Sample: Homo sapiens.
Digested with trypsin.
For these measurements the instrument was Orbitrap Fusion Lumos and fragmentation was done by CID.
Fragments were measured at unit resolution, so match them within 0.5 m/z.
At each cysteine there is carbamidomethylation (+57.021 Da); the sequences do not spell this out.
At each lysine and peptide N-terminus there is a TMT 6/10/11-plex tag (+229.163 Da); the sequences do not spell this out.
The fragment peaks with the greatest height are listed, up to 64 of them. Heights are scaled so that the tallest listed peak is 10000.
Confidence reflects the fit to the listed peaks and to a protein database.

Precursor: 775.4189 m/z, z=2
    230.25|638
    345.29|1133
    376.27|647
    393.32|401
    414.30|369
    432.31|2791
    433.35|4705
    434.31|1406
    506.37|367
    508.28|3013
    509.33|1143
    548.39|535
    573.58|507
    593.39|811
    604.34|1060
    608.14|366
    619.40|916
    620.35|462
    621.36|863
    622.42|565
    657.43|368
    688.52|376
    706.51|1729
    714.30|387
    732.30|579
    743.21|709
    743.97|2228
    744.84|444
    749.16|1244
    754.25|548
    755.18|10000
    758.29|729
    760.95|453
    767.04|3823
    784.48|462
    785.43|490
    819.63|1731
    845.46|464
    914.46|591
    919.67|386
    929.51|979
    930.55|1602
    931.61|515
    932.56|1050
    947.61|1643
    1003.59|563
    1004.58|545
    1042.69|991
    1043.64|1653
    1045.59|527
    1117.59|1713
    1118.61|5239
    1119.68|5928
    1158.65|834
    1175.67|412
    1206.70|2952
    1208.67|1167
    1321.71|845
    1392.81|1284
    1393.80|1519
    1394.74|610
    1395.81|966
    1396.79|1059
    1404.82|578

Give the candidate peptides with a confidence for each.
1. YDIYFADGK, high

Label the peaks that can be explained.
376.27 is y1; 393.32 is b1; 433.35 is y2; 434.31 is y2 isotope; 508.28 is b2; 509.33 is b2 isotope; 548.39 is y3; 593.39 is a3; 619.40 is y4; 620.35 is y4 isotope; 621.36 is b3; 784.48 is b4; 929.51 is y6; 1042.69 is y7; 1117.59 is b7